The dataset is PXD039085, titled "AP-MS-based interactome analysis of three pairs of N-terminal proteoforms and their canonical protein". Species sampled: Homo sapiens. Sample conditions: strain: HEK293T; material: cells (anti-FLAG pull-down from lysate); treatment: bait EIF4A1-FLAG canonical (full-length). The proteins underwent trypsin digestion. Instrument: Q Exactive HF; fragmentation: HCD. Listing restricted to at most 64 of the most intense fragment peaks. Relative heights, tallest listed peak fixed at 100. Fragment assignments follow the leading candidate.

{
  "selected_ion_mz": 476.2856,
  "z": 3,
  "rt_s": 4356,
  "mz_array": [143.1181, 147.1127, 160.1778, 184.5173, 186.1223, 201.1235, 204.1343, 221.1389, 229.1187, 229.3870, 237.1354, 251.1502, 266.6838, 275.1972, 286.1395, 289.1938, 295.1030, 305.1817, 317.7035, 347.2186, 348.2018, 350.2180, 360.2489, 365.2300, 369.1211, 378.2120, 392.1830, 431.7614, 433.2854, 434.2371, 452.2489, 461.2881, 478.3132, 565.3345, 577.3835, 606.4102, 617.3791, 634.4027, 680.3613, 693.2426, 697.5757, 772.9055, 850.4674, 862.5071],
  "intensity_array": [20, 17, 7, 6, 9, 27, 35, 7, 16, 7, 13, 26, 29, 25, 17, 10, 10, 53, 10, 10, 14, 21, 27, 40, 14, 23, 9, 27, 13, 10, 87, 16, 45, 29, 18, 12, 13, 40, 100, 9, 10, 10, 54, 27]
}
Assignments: 147.1127 -> y1, 204.1343 -> y2, 305.1817 -> y3, 452.2489 -> y4, 565.3345 -> y5, 680.3613 -> y6, 850.4674 -> y8, 365.2300 -> b3, 478.3132 -> b4, 577.3835 -> b5, 289.1938 -> b5++, 634.4027 -> b6, 317.7035 -> b6++, 862.5071 -> b8, 431.7614 -> b8++, 186.1223 -> y2-H2O, 434.2371 -> y4-H2O, 347.2186 -> b3-H2O, 348.2018 -> b3-NH3, 461.2881 -> b4-NH3, 617.3791 -> b6-NH3, 606.4102 -> a6, 201.1235 -> int(ID-CO), 229.1187 -> int(ID), 237.1354 -> int(VH), 251.1502 -> int(HL), 286.1395 -> int(GID), 350.2180 -> int(VHL)
Call: KVHLVGIDIFTGK [99%]
Formula: C67H111N17O17
Calculated monoisotopic mass: 1425.8344 Da
Matched intensity: 78%
Backbone bonds with an ion: 10 of 12
Specificity: one end was not made by the enzyme
Residues the ladder does not order: K1-H3